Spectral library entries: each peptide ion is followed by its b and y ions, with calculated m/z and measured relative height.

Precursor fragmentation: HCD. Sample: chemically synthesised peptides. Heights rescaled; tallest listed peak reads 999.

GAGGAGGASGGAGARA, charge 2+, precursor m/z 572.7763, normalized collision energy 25
129.066 30 b2
186.087 70 b3
243.109 170 b4
246.156 40 y2
314.146 480 b5
317.193 20 y3
371.167 170 b6
374.215 120 y4
416.207 60 y11^2
428.189 60 b7
445.252 40 y5
451.726 110 y12^2
480.236 120 y13^2
499.226 130 b8
502.273 90 y6
508.747 480 y14^2
528.253 90 b15^2
544.266 70 y15^2
559.295 300 y7
586.258 90 b9
643.279 30 b10
646.327 599 y8
717.364 240 y9
771.338 40 b12
774.385 400 y10
831.407 999 y11
902.444 150 y12
959.465 30 y13
1016.487 60 y14

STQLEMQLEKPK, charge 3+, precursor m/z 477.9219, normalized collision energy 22
189.087 260 b2
244.166 50 y2
307.697 10 y5^2
317.146 30 b3
372.261 30 y3
430.230 20 b4
437.247 70 y7^2
501.303 80 y4
501.768 160 y8^2
558.310 569 y9^2
622.339 999 y10^2
672.863 120 y11^2
873.486 40 y7
1002.529 20 y8

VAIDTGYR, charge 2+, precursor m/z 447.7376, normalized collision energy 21
171.113 619 b2
284.197 70 b3
338.182 10 y2
362.685 230 y6^2
395.204 80 y3
398.203 30 y7^2
399.224 40 b4
496.251 230 y4
500.271 20 b5
611.278 659 y5
724.362 999 y6
795.400 370 y7

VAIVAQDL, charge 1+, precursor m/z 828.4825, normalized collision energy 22
284.197 460 b3
375.187 400 y3
383.265 659 b4
446.225 609 y4
454.302 739 b5
545.293 639 y5
582.361 999 b6
658.377 230 y6
697.388 999 b7

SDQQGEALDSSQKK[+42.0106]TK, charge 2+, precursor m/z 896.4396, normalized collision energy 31
147.113 80 y1
203.066 210 b2
248.160 260 y2
331.125 350 b3
418.266 290 y3
459.183 260 b4
546.361 240 y4
674.420 100 y5
716.285 80 b7
731.381 260 y13^2
761.452 130 y6
795.410 400 y14^2
848.484 879 y7
963.511 999 y8
1076.595 649 y9
1147.632 879 y10
1276.674 230 y11
1333.696 979 y12
1461.754 70 y13

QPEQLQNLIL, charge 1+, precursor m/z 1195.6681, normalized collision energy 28
355.161 599 b3
483.220 280 b4
596.304 999 b5
600.372 120 y5
724.362 480 b6
838.405 400 b7
951.489 839 b8
1064.573 959 b9
1067.609 80 y9

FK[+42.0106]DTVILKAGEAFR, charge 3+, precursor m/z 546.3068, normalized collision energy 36
175.119 100 y1
318.181 180 b2
322.187 20 y2
389.714 130 y7^2
393.224 170 y3
433.208 120 b3
446.256 40 y8^2
502.798 60 y9^2
522.267 40 y4
534.256 80 b4
552.332 20 y10^2
579.289 470 y5
602.856 60 y11^2
633.324 100 b5
650.326 999 y6
660.370 120 y12^2
745.422 100 y13^2
746.408 20 b6
778.421 649 y7
891.505 549 y8
1004.589 310 y9
1103.657 30 y10

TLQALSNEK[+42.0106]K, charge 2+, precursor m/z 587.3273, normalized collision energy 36
147.113 529 y1
215.139 569 b2
317.218 889 y2
343.198 280 b3
446.261 260 y3
527.319 70 b5
560.304 320 y4
647.336 999 y5
760.420 579 y6
831.457 849 y7
959.516 270 y8

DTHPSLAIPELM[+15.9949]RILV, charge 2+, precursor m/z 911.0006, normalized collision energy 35
217.082 20 b2
231.170 20 y2
354.141 999 b3
451.194 30 b4
493.789 10 y8^2
500.355 40 y4
538.226 120 b5
647.391 30 y5
651.310 130 b6
722.347 300 b7
734.434 30 y13^2
739.377 30 b13^2
760.475 50 y6
795.919 20 b14^2
802.963 50 y14^2
835.431 240 b8
852.461 50 b15^2
853.487 40 y15^2
889.518 20 y7
986.570 549 y8
1061.526 20 b10
1099.654 120 y9
1170.692 130 y10
1283.776 30 y11
1370.808 70 y12
1467.860 200 y13

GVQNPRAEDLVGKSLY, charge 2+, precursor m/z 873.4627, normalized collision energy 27
157.097 40 b2
182.081 40 y1
285.156 70 b3
295.165 20 y2
382.197 30 y3
399.199 40 b4
484.233 30 b9^2
510.292 100 y4
540.775 100 b10^2
567.314 300 y5
590.309 60 b11^2
618.820 30 b12^2
652.353 20 b6
666.382 60 y6
674.367 60 y12^2
682.868 210 b13^2
723.390 20 b7
726.384 999 b14^2
731.388 30 y13^2
779.466 90 y7
782.926 689 b15^2
795.418 70 y14^2
852.432 90 b8
894.493 30 y8
967.459 290 b9
1023.536 30 y9
1080.543 330 b10
1179.612 819 b11
1236.633 330 b12
1250.674 10 y11
1347.727 70 y12
1364.728 110 b13
1461.770 20 y13

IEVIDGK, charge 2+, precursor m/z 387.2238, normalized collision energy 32
147.113 160 y1
204.134 509 y2
243.134 320 b2
319.161 999 y3
342.202 30 b3
432.245 330 y4
531.314 300 y5
660.356 290 y6